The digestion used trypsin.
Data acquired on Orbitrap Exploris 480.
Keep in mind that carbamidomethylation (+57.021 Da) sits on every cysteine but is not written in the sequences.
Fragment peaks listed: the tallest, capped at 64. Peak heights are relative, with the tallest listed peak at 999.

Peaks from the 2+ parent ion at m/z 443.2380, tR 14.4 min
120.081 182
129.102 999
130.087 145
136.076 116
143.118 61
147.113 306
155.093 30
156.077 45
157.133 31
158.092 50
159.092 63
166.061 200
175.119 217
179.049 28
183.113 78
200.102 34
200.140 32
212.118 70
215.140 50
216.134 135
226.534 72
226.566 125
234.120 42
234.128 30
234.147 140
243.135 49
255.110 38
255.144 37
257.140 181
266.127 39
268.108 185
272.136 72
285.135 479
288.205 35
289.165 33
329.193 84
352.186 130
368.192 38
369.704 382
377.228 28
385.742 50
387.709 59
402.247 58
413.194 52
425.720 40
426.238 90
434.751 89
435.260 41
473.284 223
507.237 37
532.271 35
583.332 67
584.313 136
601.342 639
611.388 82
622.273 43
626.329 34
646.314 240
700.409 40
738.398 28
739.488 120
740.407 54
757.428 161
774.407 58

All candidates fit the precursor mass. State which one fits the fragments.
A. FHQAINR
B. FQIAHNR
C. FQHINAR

Selected: A, FHQAINR.

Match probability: 99%
Fragment ions: imm F (120.08), y1-NH3 (158.09), y1 (175.12), a2 (257.14), y2-NH3 (272.14), b2 (285.14), y2 (289.17), y6(2+) (369.70), y3 (402.25), b3 (413.19), y4 (473.28), y5-NH3 (584.31), y5 (601.34), y6 (738.40)